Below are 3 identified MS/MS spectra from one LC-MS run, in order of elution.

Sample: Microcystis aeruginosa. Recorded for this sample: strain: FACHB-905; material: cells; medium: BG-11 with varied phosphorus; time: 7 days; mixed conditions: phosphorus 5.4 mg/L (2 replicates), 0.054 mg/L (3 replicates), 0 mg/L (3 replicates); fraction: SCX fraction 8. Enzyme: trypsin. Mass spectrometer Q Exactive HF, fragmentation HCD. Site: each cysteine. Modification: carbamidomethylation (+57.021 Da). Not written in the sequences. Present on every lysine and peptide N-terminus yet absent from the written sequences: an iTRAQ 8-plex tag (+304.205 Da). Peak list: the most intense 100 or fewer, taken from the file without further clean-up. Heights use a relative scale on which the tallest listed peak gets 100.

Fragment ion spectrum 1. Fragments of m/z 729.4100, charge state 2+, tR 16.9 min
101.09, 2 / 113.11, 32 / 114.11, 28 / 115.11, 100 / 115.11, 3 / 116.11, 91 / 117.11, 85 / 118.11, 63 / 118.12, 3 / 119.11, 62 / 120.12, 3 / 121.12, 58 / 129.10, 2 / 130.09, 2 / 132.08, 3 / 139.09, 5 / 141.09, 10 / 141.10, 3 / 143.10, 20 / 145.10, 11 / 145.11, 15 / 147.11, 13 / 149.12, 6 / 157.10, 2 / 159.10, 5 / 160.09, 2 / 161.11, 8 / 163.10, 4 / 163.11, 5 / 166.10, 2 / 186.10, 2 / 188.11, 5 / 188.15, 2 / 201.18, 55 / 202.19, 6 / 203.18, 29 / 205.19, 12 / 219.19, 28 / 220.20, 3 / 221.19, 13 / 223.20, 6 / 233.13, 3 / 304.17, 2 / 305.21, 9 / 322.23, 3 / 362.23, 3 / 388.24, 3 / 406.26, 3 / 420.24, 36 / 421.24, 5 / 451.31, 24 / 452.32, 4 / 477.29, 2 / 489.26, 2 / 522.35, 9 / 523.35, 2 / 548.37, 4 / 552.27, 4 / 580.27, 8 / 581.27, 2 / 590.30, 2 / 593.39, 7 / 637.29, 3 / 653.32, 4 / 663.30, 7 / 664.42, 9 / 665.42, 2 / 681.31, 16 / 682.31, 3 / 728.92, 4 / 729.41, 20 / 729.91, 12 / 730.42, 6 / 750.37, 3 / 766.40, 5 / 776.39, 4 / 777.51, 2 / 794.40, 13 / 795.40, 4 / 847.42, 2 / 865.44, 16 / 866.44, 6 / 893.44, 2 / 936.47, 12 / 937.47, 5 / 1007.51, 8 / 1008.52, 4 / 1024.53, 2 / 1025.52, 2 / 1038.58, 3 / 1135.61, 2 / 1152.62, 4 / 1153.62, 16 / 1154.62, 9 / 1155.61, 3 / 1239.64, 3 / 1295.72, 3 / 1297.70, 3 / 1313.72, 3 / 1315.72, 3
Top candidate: DCTIAAAK
Assignment confidence: 98%
Precursor mass error: -7.9 ppm | Order not fixed by the main ion series: none
Matched peaks:
113.11 → tag reporter
114.11 → tag reporter
115.11 → tag reporter
115.11 → tag reporter
116.11 → tag reporter
117.11 → tag reporter
118.11 → tag reporter
118.12 → tag reporter
119.11 → tag reporter
120.12 → tag reporter
121.12 → tag reporter
305.21 → tag ion
420.24 → b1
421.24 → b1 13C
451.31 → y1
452.32 → y1 13C
522.35 → y2
523.35 → y2 13C
552.27 → a2
580.27 → b2
581.27 → b2 13C
593.39 → y3
653.32 → a3
663.30 → b3-H2O
664.42 → y4
665.42 → y4 13C
681.31 → b3
682.31 → b3 13C
729.41 → precursor^2
729.91 → precursor^2 13C
730.42 → precursor^2 13C2
766.40 → a4
776.39 → b4-H2O
777.51 → y5
794.40 → b4
795.40 → b4 13C
847.42 → b5-H2O
865.44 → b5
866.44 → b5 13C
936.47 → b6
937.47 → b6 13C
1007.51 → b7
1008.52 → b7 13C
1038.58 → y7

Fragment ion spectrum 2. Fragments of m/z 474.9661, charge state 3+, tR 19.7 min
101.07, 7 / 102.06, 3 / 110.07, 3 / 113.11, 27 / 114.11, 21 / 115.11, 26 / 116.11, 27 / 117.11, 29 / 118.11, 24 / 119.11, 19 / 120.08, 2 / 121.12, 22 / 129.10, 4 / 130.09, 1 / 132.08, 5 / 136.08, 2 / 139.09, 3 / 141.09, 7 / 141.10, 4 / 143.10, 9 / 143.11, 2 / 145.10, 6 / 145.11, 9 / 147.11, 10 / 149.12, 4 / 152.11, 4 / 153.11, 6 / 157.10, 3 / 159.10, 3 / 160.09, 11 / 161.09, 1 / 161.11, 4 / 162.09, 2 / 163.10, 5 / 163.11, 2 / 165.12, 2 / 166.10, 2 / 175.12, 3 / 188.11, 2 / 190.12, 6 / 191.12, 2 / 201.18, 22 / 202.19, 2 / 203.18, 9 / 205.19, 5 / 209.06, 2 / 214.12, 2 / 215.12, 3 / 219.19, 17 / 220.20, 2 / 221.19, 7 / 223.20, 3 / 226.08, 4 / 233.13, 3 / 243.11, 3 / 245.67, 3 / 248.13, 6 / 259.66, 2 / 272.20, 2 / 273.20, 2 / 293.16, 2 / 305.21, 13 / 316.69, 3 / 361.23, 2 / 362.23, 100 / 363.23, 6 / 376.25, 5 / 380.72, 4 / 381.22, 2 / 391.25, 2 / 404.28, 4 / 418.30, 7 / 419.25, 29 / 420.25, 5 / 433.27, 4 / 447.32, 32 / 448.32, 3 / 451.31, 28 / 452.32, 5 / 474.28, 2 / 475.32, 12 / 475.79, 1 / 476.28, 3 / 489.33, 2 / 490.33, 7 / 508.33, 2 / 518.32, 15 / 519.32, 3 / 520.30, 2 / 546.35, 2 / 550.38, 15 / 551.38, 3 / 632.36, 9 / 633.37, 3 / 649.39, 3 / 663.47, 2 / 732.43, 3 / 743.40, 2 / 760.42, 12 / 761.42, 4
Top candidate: GGVNQLVK
Assignment confidence: 95%
Precursor mass error: -3.6 ppm | Order not fixed by the main ion series: none
Matched peaks:
101.07 → imm. Q
113.11 → tag reporter
114.11 → tag reporter
115.11 → tag reporter
116.11 → tag reporter
117.11 → tag reporter
118.11 → tag reporter
119.11 → tag reporter
121.12 → tag reporter
305.21 → tag ion
362.23 → b1
363.23 → b1 13C
391.25 → a2
419.25 → b2
420.25 → b2 13C
451.31 → y1
452.32 → y1 13C
490.33 → a3
518.32 → b3
519.32 → b3 13C
550.38 → y2
551.38 → y2 13C
632.36 → b4
633.37 → b4 13C
663.47 → y3
732.43 → a5
743.40 → b5-NH3
760.42 → b5
761.42 → b5 13C

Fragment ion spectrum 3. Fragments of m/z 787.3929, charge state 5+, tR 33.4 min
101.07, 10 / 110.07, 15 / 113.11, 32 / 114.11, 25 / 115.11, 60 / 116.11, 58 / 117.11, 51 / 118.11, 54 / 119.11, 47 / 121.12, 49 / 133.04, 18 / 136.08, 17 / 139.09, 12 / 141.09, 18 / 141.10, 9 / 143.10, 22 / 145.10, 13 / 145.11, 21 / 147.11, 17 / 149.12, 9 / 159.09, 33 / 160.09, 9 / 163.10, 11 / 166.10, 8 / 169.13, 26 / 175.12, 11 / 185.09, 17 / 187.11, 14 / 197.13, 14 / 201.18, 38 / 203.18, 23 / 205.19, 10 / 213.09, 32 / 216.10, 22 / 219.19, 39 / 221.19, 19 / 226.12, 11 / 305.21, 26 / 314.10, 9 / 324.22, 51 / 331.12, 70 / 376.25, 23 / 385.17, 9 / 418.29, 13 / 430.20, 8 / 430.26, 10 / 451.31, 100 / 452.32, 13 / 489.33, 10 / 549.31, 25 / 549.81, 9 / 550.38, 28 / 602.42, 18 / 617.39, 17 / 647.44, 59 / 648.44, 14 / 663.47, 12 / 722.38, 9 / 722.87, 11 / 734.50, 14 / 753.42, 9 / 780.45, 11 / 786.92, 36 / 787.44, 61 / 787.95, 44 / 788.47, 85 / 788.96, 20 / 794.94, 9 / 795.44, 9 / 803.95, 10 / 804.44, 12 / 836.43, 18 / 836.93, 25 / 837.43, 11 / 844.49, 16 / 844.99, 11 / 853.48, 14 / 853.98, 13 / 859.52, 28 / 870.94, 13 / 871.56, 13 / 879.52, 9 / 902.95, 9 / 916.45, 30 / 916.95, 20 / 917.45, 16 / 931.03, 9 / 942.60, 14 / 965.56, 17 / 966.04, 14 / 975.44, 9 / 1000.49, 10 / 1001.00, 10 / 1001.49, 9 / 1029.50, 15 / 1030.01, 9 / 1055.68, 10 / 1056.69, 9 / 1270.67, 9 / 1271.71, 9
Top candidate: AIQYVQSHPDEVCPAGWQEGDATMVPDPVK
Assignment confidence: 99%
Precursor mass error: -1.4 ppm | Order not fixed by the main ion series: Q6-D10, E11-V12, P14-A15, G16-V25, P26-D27
Matched peaks:
101.07 → imm. Q
110.07 → imm. H
113.11 → tag reporter
114.11 → tag reporter
115.11 → tag reporter
116.11 → tag reporter
117.11 → tag reporter
118.11 → tag reporter
119.11 → tag reporter
121.12 → tag reporter
133.04 → imm. C(cam)
136.08 → imm. Y
159.09 → imm. W
226.12 → PAG internal
305.21 → tag ion
324.22 → y3^2
376.25 → b1
430.26 → y5^2
451.31 → y1
452.32 → y1 13C
489.33 → b2
550.38 → y2
617.39 → b3
647.44 → y3
648.44 → y3 13C
722.38 → b10^2
722.87 → b10^2 13C
780.45 → b4
836.43 → b12^2
836.93 → y13-H2O^2
837.43 → y13-H2O^2 13C
859.52 → y5
879.52 → b5
916.45 → b13^2
916.95 → b13^2 13C
917.45 → b13^2 13C2
1000.49 → b15^2